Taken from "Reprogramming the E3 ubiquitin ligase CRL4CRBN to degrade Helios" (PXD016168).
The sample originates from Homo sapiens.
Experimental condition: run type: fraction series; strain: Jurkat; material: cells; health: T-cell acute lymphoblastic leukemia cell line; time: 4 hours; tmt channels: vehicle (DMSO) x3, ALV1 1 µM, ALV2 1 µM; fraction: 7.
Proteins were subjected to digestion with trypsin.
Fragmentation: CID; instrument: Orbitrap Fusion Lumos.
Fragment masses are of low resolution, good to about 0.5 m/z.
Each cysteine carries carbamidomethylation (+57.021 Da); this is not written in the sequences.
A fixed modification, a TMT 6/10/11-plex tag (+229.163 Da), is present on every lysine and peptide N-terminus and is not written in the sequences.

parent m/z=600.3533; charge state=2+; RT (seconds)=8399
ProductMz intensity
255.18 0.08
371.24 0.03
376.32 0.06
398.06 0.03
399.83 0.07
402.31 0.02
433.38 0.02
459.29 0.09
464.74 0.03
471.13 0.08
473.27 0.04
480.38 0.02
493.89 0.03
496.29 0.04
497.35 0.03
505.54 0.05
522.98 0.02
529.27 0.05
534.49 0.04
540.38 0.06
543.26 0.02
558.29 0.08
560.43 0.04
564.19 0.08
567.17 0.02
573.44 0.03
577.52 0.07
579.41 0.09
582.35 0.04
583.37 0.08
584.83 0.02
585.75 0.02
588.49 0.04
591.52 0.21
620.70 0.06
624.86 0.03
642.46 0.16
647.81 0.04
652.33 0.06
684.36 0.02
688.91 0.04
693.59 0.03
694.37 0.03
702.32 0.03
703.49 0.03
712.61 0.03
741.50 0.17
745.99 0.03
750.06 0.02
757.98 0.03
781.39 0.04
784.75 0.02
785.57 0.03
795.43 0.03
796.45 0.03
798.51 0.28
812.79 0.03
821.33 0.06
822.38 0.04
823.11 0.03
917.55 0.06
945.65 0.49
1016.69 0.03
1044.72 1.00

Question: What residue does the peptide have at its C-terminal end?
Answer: That is histidine (H).

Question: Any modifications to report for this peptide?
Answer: No, nothing to report.

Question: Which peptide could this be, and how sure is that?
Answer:
1) EGLIVGFVH (confidence 99%)

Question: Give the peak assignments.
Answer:
255.18 y2+
402.31 y3+
459.29 y4+
529.27 b3+
558.29 y5+
591.52 parent-H2O++
642.46 b4+
741.50 b5+
798.51 b6+
917.55 a7+
945.65 b7+
1016.69 a8+
1044.72 b8+

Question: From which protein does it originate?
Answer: Vacuolar protein sorting-associated protein 51 homolog (VPS51, Q9UID3), residues 491 to 499.

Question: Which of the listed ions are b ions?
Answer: b3, b4, b5, b6, b7 and b8.